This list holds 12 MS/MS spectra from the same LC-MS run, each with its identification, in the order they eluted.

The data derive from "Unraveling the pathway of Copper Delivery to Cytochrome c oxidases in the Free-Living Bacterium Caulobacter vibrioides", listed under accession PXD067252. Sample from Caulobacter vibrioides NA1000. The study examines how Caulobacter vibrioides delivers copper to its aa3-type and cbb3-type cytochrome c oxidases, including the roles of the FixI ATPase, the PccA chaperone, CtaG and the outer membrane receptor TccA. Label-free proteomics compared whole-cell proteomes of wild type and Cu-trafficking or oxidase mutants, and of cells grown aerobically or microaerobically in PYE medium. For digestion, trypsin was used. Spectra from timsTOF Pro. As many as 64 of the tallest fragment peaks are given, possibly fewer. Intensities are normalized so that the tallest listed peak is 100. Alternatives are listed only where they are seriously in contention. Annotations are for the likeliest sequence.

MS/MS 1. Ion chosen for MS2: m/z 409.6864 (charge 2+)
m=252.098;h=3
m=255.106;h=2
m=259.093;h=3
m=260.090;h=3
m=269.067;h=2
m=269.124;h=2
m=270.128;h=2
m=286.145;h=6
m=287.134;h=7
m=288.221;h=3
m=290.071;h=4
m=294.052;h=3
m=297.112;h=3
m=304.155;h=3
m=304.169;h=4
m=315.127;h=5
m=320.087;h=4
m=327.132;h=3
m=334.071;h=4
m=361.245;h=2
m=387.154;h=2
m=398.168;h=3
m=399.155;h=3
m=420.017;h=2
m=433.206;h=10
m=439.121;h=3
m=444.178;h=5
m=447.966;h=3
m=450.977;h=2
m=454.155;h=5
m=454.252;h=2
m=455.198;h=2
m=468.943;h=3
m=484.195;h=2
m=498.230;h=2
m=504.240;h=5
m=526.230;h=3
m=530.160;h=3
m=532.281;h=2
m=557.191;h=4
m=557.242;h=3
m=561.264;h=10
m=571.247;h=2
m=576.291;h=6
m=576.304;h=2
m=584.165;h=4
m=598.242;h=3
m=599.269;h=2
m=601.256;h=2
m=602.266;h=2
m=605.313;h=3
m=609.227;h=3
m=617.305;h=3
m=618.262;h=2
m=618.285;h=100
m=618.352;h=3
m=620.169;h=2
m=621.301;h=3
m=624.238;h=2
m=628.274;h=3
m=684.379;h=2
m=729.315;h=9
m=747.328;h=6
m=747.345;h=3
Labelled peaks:
433.206 → y3
504.240 → y4
561.264 → y5
618.285 → y6
747.328 → y7
315.127 → b4
287.134 → y2-NH3
601.256 → y6-NH3
729.315 → y7-H2O
259.093 → internal EE
387.154 → internal GAEE
Candidate sequences:
#1 AEGGAEER (near certain, 99%)
PTMs: none | Elemental formula: C31H51N11O15 | Cleavages seen: 5 of 7 | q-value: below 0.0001

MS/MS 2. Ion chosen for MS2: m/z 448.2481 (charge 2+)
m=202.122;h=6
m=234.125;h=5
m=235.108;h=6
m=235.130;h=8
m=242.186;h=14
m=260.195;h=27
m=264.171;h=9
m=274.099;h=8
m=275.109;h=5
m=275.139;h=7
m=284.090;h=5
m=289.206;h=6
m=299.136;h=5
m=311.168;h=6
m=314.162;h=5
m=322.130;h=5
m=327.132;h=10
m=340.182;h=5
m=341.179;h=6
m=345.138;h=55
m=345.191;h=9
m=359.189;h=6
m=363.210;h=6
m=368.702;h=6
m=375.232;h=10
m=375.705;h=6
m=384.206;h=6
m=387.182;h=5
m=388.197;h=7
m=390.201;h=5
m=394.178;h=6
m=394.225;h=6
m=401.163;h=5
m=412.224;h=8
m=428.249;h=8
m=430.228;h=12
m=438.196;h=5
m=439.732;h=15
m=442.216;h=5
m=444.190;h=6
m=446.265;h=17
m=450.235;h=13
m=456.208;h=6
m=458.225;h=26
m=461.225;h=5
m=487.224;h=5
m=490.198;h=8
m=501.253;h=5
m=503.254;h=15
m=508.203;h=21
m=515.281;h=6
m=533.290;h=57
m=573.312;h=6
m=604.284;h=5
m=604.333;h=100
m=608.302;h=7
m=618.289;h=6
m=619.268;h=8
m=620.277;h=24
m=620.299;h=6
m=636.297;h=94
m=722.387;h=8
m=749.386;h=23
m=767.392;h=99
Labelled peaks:
260.195 → y2
446.265 → y4
533.290 → y5
604.333 → y6
767.392 → y7
384.206 → y7(2+)
450.235 → b4
636.297 → b6
749.386 → b7
242.186 → y2-H2O
428.249 → y4-H2O
515.281 → y5-H2O
275.139 → b2-NH3
345.191 → b3-H2O
503.254 → b5-H2O
618.289 → b6-H2O
619.268 → b6-NH3
264.171 → a2
608.302 → a6
439.732 → parent-NH3(2+)
235.108 → internal YA
345.138 → internal ASAD
Candidate sequences:
#1 KYASADIK (near certain, 99%)
PTMs: none | Elemental formula: C40H66N10O13 | Cleavages seen: 6 of 7 | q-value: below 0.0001

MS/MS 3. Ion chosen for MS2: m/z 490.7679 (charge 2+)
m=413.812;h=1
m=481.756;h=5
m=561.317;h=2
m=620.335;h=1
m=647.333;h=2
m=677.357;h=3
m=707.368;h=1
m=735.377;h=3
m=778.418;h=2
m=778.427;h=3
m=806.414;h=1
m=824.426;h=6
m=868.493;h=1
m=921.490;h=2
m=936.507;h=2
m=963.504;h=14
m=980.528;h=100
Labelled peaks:
620.335 → y6
677.357 → y7
824.426 → y8
561.317 → b5
735.377 → b7
806.414 → b8
778.418 → a8
980.528 → parent
Candidate sequences:
#1 RFGVTSSAR (very likely, 90%)
PTMs: none | Elemental formula: C41H69N15O13 | Cleavages seen: 6 of 8 | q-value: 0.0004

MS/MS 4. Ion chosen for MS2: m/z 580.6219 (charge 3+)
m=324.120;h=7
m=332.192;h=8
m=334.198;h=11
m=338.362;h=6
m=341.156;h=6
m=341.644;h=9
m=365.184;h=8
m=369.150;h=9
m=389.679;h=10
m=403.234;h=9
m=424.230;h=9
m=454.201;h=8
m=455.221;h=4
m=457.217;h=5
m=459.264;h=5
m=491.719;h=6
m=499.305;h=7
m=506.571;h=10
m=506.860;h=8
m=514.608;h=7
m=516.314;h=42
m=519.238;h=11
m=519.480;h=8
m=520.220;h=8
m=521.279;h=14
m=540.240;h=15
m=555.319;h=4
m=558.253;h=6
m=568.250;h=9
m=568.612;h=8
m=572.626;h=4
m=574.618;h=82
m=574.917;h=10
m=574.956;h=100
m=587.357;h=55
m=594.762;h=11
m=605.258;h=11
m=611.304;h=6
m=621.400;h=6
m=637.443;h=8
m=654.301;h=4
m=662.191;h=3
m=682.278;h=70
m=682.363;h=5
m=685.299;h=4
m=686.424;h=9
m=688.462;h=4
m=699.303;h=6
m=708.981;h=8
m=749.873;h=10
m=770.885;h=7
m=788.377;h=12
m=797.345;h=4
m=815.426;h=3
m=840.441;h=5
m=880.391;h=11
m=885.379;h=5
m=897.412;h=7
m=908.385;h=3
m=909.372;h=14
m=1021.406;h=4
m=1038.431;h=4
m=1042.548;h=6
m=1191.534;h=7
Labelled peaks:
332.192 → y4
403.234 → y5
516.314 → y6
587.357 → y7
686.424 → y8
521.279 → y11(2+)
699.303 → b6
324.120 → b3-NH3
682.278 → b6-NH3
341.156 → b6-H2O(2+)
341.644 → b6-NH3(2+)
389.679 → b7-H2O(2+)
908.385 → b8-NH3
454.201 → b8-H2O(2+)
568.250 → b10-H2O(2+)
788.377 → b16-H2O(2+)
574.618 → parent-H2O(3+)
574.956 → parent-NH3(3+)
Candidate sequences:
#1 QPDRDSPEEVALAAGGK (very likely, 90%)
PTMs: none | Elemental formula: C72H118N22O28 | Cleavages seen: 6 of 16 | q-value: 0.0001

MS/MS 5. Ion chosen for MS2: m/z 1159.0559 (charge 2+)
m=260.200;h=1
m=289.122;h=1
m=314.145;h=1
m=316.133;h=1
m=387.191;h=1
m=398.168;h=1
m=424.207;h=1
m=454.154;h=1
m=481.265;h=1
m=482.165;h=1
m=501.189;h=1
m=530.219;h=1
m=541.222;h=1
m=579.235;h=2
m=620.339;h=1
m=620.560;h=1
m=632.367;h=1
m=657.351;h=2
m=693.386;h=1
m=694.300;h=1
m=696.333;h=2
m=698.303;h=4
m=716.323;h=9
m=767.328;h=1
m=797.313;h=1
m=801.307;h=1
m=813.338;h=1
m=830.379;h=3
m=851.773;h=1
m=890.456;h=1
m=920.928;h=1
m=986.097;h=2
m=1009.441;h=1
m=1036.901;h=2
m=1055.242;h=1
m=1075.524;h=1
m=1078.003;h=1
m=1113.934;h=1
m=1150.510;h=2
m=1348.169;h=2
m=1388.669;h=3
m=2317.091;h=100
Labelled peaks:
260.200 → y2
632.367 → y6
1075.524 → y10
1388.669 → y13
530.219 → b6
716.323 → b8
830.379 → b9
698.303 → b8-H2O
813.338 → b9-NH3
2317.091 → parent
Candidate sequences:
#1 TDGGQASVNVNAQDAQEGDVTIK (very likely, 90%)
PTMs: none | Elemental formula: C93H153N29O40 | Cleavages seen: 7 of 22 | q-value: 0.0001

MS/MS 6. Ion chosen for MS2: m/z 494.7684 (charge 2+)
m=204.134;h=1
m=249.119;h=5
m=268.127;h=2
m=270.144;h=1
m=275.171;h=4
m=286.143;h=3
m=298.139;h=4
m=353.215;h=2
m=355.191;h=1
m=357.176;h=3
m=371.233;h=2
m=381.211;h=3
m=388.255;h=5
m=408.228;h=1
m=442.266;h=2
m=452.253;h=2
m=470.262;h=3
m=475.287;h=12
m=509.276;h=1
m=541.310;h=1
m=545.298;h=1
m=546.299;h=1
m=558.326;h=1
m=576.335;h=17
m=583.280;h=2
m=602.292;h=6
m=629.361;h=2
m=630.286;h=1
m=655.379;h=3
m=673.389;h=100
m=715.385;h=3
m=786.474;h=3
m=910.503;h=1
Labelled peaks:
204.134 → y2
275.171 → y3
388.255 → y4
475.287 → y5
576.335 → y6
673.389 → y7
786.474 → y8
371.233 → y4-NH3
558.326 → y6-H2O
655.379 → y7-H2O
298.139 → b3-H2O
470.262 → internal PTSLA
Candidate sequences:
#1 DSLPTSLAGK (near certain, 99%)
PTMs: none | Elemental formula: C42H73N11O16 | Cleavages seen: 7 of 9 | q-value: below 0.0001

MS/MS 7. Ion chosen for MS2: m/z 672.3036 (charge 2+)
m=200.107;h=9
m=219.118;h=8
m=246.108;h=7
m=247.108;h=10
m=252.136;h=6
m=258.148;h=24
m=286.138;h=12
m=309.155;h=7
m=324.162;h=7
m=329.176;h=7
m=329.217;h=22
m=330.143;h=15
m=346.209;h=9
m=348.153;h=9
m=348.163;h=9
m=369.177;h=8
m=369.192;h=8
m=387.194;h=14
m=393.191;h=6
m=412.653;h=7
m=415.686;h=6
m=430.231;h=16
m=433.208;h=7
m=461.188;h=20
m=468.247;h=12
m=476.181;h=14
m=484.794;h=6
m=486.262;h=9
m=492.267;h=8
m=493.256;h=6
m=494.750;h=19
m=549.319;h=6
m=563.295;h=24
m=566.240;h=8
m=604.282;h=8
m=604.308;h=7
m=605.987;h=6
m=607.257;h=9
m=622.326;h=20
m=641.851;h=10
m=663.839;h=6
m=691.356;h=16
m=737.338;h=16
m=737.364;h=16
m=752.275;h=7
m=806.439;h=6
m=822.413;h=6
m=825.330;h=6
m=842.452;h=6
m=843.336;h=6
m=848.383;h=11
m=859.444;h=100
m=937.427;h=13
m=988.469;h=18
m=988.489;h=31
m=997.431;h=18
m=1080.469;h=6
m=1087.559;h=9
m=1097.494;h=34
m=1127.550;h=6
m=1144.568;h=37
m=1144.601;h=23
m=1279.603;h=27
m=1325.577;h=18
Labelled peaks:
346.209 → y3
622.326 → y5
737.338 → y6
369.177 → y6(2+)
433.208 → y7(2+)
1097.494 → y9
247.108 → b2
348.163 → b3
607.257 → b5
329.176 → y3-NH3
604.308 → y5-H2O
848.383 → y7-NH3
1080.469 → y9-NH3
330.143 → b3-H2O
461.188 → b4-H2O
219.118 → a2
476.181 → internal TMQD
Candidate sequences:
#1 M[+15.9949]VTMQDFEQAK (near certain, 99%)
PTMs: oxidation on M1 | Elemental formula: C56H90N14O20S2 | Cleavages seen: 6 of 10 | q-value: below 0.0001

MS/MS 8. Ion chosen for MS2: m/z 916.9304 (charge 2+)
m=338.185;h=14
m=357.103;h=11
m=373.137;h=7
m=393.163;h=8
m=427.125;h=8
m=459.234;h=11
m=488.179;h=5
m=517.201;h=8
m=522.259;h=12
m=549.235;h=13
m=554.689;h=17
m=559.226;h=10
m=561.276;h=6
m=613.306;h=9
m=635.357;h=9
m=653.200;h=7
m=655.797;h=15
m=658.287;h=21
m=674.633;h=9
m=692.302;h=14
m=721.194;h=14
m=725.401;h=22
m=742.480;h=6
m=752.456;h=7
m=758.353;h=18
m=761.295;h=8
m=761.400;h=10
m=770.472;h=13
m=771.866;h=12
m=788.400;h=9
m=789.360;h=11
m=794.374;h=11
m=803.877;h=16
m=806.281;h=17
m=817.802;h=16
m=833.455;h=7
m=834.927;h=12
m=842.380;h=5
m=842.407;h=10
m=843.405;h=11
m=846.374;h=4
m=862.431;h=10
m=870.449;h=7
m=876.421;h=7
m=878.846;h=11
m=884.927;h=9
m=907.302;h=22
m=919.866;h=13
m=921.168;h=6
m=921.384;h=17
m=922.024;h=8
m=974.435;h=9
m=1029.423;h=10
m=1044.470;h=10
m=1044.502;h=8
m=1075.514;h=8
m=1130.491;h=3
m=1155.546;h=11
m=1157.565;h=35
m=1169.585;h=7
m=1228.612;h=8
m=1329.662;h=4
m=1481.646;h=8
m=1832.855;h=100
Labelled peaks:
338.185 → y2
758.353 → y6
1044.470 → y9
1157.565 → y10
1228.612 → y11
1329.662 → y12
1075.514 → b11
794.374 → y15-NH3(2+)
658.287 → b7-H2O
842.407 → b9-H2O
1832.855 → parent
Candidate sequences:
#1 VEGAM[+15.9949]TALAQSSFEGYR (very likely, 90%)
PTMs: oxidation on M5 | Elemental formula: C78H121N21O28S | Cleavages seen: 6 of 16 | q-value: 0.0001

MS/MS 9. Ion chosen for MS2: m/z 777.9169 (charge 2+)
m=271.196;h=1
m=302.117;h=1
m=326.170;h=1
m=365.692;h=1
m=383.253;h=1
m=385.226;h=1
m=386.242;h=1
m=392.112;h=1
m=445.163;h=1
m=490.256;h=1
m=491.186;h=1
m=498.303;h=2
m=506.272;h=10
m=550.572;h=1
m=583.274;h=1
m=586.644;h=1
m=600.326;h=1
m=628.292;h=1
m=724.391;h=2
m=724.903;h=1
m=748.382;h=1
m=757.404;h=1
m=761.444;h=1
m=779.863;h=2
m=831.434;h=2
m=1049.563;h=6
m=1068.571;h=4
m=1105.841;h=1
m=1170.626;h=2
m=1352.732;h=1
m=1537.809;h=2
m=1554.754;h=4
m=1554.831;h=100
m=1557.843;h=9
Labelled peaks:
506.272 → y4
831.434 → y7
1170.626 → y10
385.226 → b3
498.303 → b4
724.391 → b6
1049.563 → b9
600.326 → b11-H2O(2+)
1554.831 → parent
Candidate sequences:
#1 RLDLPEPLDAPYR (very likely, 90%)
PTMs: none | Elemental formula: C70H111N19O21 | Cleavages seen: 4 of 12 | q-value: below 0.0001

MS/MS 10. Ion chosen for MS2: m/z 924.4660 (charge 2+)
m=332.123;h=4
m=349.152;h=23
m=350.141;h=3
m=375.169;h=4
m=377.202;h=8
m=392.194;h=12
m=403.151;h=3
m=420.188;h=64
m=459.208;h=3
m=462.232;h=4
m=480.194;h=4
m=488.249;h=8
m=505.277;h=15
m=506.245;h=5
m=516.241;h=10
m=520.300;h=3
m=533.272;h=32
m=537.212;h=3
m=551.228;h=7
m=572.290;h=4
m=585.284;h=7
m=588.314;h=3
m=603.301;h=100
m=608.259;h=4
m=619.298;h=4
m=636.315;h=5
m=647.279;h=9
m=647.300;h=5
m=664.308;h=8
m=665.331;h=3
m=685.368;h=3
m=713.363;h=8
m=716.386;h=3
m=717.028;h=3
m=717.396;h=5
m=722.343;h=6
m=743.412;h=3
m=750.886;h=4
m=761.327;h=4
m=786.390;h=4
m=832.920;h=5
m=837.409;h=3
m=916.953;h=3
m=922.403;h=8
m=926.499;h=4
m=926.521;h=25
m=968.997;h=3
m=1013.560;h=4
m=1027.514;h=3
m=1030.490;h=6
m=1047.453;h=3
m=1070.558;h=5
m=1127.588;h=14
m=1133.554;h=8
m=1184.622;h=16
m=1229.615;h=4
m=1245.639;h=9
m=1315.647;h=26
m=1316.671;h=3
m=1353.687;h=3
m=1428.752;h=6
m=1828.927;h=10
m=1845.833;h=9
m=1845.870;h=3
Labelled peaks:
377.202 → y3
506.245 → y4
603.301 → y5
716.386 → y6
926.521 → y8
1013.560 → y9
1070.558 → y10
1127.588 → y11
1184.622 → y12
1315.647 → y13
1428.752 → y14
349.152 → b3
420.188 → b4
533.272 → b5
664.308 → b6
922.403 → b10
1245.639 → b13
585.284 → y5-H2O
332.123 → b3-NH3
516.241 → b5-NH3
647.279 → b6-NH3
761.327 → b8-NH3
392.194 → a4
505.277 → a5
636.315 → a6
462.232 → internal NYAI
Candidate sequences:
#1 ANYAIMGGGSPLLPETEK (near certain, 99%)
PTMs: none | Elemental formula: C81H130N20O27S | Cleavages seen: 12 of 17 | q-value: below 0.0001

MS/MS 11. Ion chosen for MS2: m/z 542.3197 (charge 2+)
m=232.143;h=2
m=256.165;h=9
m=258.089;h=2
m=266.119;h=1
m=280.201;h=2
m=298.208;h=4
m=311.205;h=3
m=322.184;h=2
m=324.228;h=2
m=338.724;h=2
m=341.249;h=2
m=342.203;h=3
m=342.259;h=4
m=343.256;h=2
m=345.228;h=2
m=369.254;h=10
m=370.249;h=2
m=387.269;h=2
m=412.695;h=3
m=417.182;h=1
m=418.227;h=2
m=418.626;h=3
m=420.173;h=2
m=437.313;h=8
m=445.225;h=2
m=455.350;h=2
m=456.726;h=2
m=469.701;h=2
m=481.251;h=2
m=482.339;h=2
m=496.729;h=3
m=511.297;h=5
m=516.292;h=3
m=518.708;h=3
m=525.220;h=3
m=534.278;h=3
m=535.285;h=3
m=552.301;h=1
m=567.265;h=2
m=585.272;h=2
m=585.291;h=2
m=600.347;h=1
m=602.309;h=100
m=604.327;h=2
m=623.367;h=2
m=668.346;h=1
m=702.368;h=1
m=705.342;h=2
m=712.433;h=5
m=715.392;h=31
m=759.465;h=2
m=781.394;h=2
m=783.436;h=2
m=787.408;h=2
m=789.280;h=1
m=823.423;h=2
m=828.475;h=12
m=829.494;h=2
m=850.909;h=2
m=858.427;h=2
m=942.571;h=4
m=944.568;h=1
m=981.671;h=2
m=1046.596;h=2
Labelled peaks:
232.143 → y2
345.228 → y3
602.309 → y5
715.392 → y6
828.475 → y7
256.165 → b3
369.254 → b4
482.339 → b5
585.272 → y5-NH3
324.228 → internal LLP
437.313 → internal LLLP
Candidate sequences:
#1 AALLLPC[+57.0215]LGR (near certain, 99%)
PTMs: carbamidomethylation on C7 | Elemental formula: C48H86N14O12S | Cleavages seen: 5 of 9 | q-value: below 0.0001

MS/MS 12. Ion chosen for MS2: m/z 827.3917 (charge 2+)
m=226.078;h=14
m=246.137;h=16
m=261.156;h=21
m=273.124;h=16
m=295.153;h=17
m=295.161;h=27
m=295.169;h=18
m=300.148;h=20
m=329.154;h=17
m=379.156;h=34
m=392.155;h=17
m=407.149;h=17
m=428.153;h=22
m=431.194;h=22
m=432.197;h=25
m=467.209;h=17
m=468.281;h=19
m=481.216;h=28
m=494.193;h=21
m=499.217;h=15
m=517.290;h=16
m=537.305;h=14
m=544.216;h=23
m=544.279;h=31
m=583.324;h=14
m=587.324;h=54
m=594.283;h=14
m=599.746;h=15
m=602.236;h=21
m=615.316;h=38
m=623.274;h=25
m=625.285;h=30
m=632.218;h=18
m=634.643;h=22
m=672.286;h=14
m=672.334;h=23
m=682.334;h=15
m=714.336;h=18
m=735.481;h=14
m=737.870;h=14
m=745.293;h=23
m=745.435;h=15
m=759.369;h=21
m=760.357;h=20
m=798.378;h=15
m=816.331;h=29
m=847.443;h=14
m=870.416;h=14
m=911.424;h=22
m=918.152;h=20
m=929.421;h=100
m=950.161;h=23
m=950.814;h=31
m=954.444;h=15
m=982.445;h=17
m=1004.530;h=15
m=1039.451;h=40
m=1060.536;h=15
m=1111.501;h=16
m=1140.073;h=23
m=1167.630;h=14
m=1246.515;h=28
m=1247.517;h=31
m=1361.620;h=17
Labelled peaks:
295.169 → y2
982.445 → y9
1039.451 → y10
431.194 → b4
544.279 → b5
615.316 → b6
672.334 → b7
759.369 → b8
1246.515 → b13
798.378 → b9-H2O
587.324 → a6
1247.517 → b13 isotope
Candidate sequences:
#1 GEIMLAGSGADDELIY (very likely, 90%)
PTMs: none | Elemental formula: C71H112N16O27S | Cleavages seen: 7 of 15 | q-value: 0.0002